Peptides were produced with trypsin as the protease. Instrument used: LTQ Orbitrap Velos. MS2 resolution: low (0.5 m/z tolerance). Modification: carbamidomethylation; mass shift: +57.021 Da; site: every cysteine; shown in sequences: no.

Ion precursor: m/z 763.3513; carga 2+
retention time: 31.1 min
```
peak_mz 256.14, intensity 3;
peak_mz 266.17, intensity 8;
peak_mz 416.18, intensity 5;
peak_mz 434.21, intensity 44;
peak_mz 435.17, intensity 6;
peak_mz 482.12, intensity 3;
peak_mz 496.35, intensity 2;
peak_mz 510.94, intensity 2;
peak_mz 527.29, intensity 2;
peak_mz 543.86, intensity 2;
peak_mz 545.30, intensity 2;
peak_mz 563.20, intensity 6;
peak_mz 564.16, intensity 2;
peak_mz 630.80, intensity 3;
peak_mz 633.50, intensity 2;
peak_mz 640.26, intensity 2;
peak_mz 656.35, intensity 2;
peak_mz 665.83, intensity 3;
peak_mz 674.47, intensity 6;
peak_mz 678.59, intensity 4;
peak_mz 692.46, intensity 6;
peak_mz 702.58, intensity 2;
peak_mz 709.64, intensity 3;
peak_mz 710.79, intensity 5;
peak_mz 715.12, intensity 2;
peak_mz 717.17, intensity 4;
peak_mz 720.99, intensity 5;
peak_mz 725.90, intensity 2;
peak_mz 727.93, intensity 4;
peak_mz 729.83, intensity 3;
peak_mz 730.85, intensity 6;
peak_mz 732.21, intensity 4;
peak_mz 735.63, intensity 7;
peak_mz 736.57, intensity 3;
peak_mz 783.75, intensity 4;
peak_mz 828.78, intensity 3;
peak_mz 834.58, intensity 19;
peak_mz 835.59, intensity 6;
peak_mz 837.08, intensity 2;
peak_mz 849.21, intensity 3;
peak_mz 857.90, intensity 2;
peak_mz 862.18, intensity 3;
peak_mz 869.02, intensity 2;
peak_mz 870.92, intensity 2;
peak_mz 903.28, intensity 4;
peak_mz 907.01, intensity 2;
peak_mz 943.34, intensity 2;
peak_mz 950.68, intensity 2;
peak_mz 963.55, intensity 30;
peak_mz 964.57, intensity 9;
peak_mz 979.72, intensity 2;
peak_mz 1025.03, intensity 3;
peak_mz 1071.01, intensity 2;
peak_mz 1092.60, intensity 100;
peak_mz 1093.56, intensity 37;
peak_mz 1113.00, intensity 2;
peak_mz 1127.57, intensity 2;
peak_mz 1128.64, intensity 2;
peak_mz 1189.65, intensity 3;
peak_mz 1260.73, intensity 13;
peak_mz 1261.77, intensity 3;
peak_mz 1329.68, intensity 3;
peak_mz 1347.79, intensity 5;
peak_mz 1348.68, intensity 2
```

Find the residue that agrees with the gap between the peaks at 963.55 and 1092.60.
Gap 129.05: glutamate (E), residue mass 129.04.

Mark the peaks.
y_2 +SC: 266.17
y_4 +PA: 434.21
y_5 +E: 563.20
y_6 +E: 692.46
y_14^2: 727.93
b_9: 834.58
b_10 +E: 963.55
b_11 +E: 1092.60
b_12 +P: 1189.65
b_13 +A: 1260.73
b_14 +S: 1347.79
y_4-H2O: 416.18
y_5-H2O: 545.30
b_14-H2O: 1329.68
y_4+i: 435.17
y_5+i: 564.16
b_9+i: 835.59
b_10+i: 964.57
b_11+i: 1093.56
b_13+i: 1261.77
b_14+i: 1348.68

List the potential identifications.
- AVVEGAHAVEEPASC	very high

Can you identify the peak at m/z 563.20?
The ion at m/z 563.20 is y_5, corresponding to the last 5 residues (EPASC), charge 1+.

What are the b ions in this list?
b9, b10, b11, b12, b13 and b14.

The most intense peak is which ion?
The peak at m/z 1092.60 is assigned to b_11, which represents the first 11 residues (AVVEGAHAVEE), charge 1+.